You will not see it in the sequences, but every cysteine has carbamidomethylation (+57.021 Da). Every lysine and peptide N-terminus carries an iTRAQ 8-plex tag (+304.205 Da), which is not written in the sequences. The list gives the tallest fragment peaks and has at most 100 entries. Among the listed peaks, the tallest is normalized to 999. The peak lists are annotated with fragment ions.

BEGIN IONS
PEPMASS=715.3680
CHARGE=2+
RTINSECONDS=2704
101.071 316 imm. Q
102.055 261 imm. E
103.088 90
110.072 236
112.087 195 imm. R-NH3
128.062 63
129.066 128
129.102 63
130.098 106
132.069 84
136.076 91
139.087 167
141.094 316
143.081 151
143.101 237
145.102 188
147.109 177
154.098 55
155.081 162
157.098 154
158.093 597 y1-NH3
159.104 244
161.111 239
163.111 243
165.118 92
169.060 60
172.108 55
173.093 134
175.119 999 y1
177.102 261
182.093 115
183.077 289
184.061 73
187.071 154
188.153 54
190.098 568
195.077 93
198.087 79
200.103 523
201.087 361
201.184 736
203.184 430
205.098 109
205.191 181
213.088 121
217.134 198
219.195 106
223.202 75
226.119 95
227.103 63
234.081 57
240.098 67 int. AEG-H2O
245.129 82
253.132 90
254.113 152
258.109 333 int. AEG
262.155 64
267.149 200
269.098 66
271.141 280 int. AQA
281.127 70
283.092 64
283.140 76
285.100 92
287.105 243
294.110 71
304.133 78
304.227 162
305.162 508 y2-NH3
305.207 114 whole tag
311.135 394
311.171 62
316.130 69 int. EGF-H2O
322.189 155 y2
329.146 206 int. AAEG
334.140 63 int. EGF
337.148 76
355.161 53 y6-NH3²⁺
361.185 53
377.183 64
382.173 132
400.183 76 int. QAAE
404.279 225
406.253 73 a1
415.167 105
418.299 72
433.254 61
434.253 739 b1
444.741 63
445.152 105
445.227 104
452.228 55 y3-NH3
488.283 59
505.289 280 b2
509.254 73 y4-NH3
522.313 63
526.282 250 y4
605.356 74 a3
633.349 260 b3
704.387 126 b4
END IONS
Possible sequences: {"EAQAAEGFFR": "very strong"}
Mods: only the fixed ones
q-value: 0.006
Protein match: Chromobox protein homolog 7 (Cbx7, P60889)
Measured neutral mass: 1428.721 Da
Order taken from the database: A5-E6, G7-F8

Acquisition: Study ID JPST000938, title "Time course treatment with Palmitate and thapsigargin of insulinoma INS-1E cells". Sample: Rattus rattus. Experimental condition: material: INS-1E insulinoma cells; strain: INS-1E. Enzymatic digestion was performed using trypsin. Fragment spectra were generated by HCD and measured on LTQ Orbitrap Velos.